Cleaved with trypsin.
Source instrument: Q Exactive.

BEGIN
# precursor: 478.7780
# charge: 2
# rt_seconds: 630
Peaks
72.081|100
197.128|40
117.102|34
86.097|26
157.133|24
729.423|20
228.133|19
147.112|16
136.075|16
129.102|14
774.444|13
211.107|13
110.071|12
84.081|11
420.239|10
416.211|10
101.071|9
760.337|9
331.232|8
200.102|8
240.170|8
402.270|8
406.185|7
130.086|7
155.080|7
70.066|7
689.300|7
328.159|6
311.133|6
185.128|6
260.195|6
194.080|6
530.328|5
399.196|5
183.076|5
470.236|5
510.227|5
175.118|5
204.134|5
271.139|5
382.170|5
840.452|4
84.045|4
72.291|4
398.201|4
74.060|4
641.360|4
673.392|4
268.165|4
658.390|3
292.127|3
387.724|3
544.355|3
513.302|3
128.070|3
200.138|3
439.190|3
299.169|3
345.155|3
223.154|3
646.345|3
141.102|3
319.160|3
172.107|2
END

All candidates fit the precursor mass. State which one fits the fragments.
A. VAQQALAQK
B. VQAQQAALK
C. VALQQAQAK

The answer is B.

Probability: 99%
What each peak is: 72.081: V immonium, 86.097: L/I immonium, 157.133: internal AL-CO, 729.423: y7, 228.133: b2, 147.112: y1, 129.102: y1-H2O, 211.107: b2-NH3, 84.081: K-NH3 immonium, 101.071: Q immonium, 331.232: y3, 200.102: internal QA, 402.270: y4, 130.086: y1-NH3, 328.159: internal QAQ, 185.128: internal AL, 260.195: y2, 530.328: y5, 399.196: internal AQQA, 271.139: internal QAA, 840.452: y8-NH3, 84.045: Q-NH3 immonium, 641.360: y6-NH3, 658.390: y6, 513.302: y5-NH3, 200.138: a2, 299.169: b3, 172.107: internal QA-CO